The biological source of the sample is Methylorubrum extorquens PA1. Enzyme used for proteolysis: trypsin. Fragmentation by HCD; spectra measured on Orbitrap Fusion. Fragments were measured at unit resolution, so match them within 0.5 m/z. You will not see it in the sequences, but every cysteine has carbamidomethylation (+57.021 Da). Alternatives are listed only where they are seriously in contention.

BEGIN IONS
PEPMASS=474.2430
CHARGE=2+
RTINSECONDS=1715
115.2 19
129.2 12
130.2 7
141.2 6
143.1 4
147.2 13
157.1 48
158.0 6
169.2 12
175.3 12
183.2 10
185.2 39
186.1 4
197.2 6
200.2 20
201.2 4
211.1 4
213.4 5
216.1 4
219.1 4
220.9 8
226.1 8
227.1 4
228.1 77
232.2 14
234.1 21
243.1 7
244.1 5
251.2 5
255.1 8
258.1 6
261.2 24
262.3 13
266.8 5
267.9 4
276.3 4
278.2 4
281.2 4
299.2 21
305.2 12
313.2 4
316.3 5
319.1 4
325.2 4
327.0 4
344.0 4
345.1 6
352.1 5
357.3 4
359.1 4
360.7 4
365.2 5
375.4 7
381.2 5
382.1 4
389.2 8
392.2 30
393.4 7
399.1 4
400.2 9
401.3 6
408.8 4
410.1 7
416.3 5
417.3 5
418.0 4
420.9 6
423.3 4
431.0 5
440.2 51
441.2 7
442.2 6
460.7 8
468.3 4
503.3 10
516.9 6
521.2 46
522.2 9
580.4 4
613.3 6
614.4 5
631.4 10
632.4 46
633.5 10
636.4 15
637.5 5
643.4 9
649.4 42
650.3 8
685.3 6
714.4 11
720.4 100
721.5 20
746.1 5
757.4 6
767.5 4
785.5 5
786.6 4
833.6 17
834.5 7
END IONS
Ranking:
1. [Carbamyl]-ALAQESASK: leaning
Observed mass: 946.471 Da
Peaks accounted for: 115.2 b1, 129.2 y1-H2O, 147.2 y1, 200.2 a2, 228.1 b2, 234.1 y2, 261.2 y5^2, 281.2 b3-H2O, 299.2 b3, 305.2 y3, 392.2 y4, 393.4 y4 iso1, 503.3 y5-H2O, 521.2 y5, 522.2 y5 iso1, 631.4 y6-H2O, 643.4 b6, 649.4 y6, 650.3 y6 iso1, 714.4 b7, 720.4 y7, 721.5 y7 iso1, 833.6 y8, 834.5 y8 iso1